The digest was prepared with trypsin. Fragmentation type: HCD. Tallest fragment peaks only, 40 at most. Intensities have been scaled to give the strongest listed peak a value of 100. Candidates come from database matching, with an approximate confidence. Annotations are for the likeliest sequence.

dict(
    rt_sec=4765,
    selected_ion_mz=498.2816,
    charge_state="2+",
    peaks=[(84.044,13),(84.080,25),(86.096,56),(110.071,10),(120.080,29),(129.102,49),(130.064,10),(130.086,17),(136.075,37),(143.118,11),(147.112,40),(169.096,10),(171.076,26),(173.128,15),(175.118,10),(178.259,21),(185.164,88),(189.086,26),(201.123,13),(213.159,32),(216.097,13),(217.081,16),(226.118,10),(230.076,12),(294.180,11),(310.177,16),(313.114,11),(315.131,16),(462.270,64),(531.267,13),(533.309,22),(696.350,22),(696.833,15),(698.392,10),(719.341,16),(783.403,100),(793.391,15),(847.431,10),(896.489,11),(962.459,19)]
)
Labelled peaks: 783.40 (y7) | 185.16 (a2) | 462.27 (y4) | 86.10 (imm L/I) | 129.10 (y1-H2O) | 147.11 (y1) | 136.08 (imm Y) | 213.16 (b2) | 120.08 (imm F) | 84.08 (imm K-NH3) | 533.31 (y5) | 130.09 (y1-NH3) | 173.13 (int(LS-CO)) | 201.12 (int(LS)) | 294.18 (y2) | 896.49 (y8) | 169.10 (int(AP))
Peptide call: VLSYAPAFK - 99%
Formula: C49H74N10O12; Monoisotopic mass: 994.5488 Da; Bond coverage: 6 of 8; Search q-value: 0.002; Neutral mass: 994.549 Da; Stretches of unproven order: S3-Y4, P6-A7